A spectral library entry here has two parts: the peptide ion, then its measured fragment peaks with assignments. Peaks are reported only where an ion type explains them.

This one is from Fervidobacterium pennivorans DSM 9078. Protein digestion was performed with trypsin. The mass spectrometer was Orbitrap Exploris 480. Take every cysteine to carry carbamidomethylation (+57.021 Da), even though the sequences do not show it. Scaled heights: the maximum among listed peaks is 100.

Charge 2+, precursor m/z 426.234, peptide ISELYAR
136.075	35	imm Y
158.092	6	y1-NH3
173.128	22	a2
175.118	32	y1
183.112	9	b2-H2O
189.086	5	internal SE-CO
199.070	3	internal SE-H2O
201.123	13	b2
215.139	8	internal EL-CO
217.081	8	internal SE
229.130	6	y2-NH3
243.133	4	internal EL
246.155	6	y2
312.154	6	b3-H2O
330.164	8	b3
361.182	7	y6-NH3^2
392.191	6	y3-NH3
409.217	15	y3
522.302	28	y4
633.336	5	y5-H2O
651.343	42	y5
720.364	9	y6-H2O
738.374	100	y6
Estimated confidence: 0.99

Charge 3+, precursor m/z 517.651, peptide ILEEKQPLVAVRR
175.118	75	y1
199.180	55	a2
227.176	21	b2
368.194	13	internal EKQ-H2O
386.206	22	internal EKQ
405.770	14	y7^2
469.798	10	y8^2
479.958	29	y12^3
533.846	26	y9^2
598.364	33	y10^2
653.888	14	y11-H2O^2
654.388	14	y11-H2O^2 M+1
662.888	100	y11^2
719.432	38	y12^2
810.535	17	y7
Estimated confidence: 0.99